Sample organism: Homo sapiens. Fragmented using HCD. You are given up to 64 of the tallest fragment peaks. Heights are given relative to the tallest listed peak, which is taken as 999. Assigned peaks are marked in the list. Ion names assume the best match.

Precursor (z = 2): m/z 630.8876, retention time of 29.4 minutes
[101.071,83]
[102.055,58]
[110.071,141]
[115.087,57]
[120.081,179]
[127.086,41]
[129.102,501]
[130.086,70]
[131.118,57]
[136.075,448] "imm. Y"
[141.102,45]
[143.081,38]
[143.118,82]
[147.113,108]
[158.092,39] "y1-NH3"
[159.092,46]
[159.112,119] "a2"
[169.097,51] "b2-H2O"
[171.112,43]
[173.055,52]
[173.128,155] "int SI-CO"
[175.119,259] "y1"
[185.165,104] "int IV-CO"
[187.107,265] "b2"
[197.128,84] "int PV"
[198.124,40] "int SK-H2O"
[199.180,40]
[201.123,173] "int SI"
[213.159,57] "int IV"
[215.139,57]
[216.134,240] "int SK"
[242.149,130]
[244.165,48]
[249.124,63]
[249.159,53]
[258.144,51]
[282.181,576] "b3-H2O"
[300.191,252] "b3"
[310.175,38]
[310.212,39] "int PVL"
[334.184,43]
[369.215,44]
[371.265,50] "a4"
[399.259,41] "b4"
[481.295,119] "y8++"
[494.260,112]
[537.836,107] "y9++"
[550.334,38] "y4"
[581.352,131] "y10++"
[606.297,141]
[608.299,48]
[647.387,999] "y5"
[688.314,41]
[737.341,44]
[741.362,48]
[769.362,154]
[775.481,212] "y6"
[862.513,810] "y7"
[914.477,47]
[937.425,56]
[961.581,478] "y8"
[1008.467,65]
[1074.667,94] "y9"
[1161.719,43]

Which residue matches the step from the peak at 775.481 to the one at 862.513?
Here the gap is 87.032, a match for serine (S) with its residue mass of 87.032.

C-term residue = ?
R, that is, arginine.

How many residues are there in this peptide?
Number of residues: 11.

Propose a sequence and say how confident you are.
VSIVSKPVLYR
Confidence: 0.99
Lower-ranked matches: none close